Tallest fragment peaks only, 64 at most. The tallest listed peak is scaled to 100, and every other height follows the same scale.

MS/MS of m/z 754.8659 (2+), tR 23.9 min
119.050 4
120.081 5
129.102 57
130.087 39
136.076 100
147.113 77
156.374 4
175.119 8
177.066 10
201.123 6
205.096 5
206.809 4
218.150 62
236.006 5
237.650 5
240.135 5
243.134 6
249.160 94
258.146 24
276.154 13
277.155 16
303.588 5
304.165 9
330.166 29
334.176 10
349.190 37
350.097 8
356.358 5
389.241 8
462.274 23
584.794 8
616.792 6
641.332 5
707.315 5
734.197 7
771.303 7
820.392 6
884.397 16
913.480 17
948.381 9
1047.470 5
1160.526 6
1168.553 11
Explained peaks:
| m/z | ion |
|---|---|
| 147.11 | y(1)+ |
| 218.15 | y(2)+ |
| 349.19 | y(3)+ |
| 462.27 | y(4)+ |
| 616.79 | y(11)++ |
| 277.16 | b(2)+ |
| 334.18 | b(3)+ |
| 948.38 | b(8)+ |
| 129.10 | y(1)-H2O+ |
| 130.09 | y(1)-NH3+ |
| 201.12 | y(2)-NH3+ |
| 584.79 | y(11)-CH4SO++ |
| 249.16 | a(2)+ |
| 136.08 | imm. Y |
Possible sequences:
#1 YLGM[Oxidation]DNHTVIMAK (near certain)
Modified residues: oxidation on M4 | Monoisotopic mass: 1507.7163 Da | Precursor error: +0.6 ppm | Cleavages seen: 7 of 12 | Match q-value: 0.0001 | Observed mass: 1507.717 Da

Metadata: Sample organism: Pyrococcus furiosus. Conditions of this sample: material: His-tag affinity eluate from cell lysate; genotype: His-tagged rpoD (RNA polymerase subunit D); treatment: pulldown bait: His-tagged RNA polymerase; time: 12 hours growth; medium: half-strength SME with yeast extract, peptone, pyruvate; setting: 95 °C, anaerobic. Proteolytic enzyme: trypsin. Instrument for these spectra: Q Exactive HF.